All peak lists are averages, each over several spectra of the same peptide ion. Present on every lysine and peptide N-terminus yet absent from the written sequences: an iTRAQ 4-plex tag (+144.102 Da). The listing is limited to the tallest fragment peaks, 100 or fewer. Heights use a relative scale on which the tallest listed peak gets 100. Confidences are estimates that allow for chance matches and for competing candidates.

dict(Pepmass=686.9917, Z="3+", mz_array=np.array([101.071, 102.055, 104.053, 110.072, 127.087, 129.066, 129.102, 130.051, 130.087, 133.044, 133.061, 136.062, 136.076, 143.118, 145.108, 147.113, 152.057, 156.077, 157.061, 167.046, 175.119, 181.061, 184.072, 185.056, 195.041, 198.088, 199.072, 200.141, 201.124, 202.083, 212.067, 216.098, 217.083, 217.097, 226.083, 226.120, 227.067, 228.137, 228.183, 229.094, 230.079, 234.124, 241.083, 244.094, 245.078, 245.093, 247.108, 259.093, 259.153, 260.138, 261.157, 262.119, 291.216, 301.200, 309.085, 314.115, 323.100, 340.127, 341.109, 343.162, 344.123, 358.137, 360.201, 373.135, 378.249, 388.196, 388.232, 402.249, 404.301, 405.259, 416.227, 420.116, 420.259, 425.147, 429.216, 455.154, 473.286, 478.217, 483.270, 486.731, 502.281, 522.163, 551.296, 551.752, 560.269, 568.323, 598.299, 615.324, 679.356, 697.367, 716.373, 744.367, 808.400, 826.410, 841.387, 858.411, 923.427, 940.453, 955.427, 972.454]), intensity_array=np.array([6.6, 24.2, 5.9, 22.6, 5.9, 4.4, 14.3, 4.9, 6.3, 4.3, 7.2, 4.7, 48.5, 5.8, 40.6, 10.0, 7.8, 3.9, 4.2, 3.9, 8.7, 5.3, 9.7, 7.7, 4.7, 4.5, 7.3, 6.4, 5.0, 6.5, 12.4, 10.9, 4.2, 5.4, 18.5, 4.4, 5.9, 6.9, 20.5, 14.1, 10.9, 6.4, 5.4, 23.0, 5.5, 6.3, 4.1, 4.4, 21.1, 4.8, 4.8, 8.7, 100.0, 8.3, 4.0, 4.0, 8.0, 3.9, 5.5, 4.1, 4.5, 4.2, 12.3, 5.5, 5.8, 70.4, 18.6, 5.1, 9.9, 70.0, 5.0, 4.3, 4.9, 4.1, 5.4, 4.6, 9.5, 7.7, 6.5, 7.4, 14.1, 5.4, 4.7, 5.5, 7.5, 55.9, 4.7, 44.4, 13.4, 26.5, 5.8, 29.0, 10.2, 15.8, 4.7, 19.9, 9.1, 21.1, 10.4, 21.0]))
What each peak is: 291.216: y1 +K | 405.259: y2 +N | 568.323: y3 +Y | 697.367: y4 +E | 826.410: y5 +E | 940.453: y6 +N | 259.153: b1 +N | 388.196: b2 +E | 615.324: b4 +IN | 744.367: b5 +E | 858.411: b6 +N | 972.454: b7 +N | 388.232: y2-NH3 | 551.296: y3-NH3 | 679.356: y4-H2O | 808.400: y5-H2O | 923.427: y6-NH3 | 483.270: b3-H2O | 598.299: b4-NH3 | 841.387: b6-NH3 | 955.427: b7-NH3 | 360.201: a2 | 473.286: a3 | 716.373: a5 | 200.141: int(IN-CO) | 216.098: int(NE-CO) | 226.083: int(NE-H2O) | 228.137: int(IN) | 229.094: int(NN) | 234.124: int(NF-CO) | 241.083: int(EE-H2O) | 244.094: int(NE) | 259.093: int(EE) | 262.119: int(NF) | 340.127: int(NEN-H2O) | 358.137: int(NEN) | 373.135: int(NEE) | 102.055: imm. E | 136.076: imm. Y | 145.108: whole tag | 245.093: int(NE) iso1
What it could be:
1. NEINENNFNEEYNK (confidence 0.99)
Chemical formula: C82[13C]6H131N23[15N]2O32
Explained intensity: 68%
Bonds covered: 12 of 13

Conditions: The sample material stems from Plasmodium falciparum. Fragmentation type: HCD.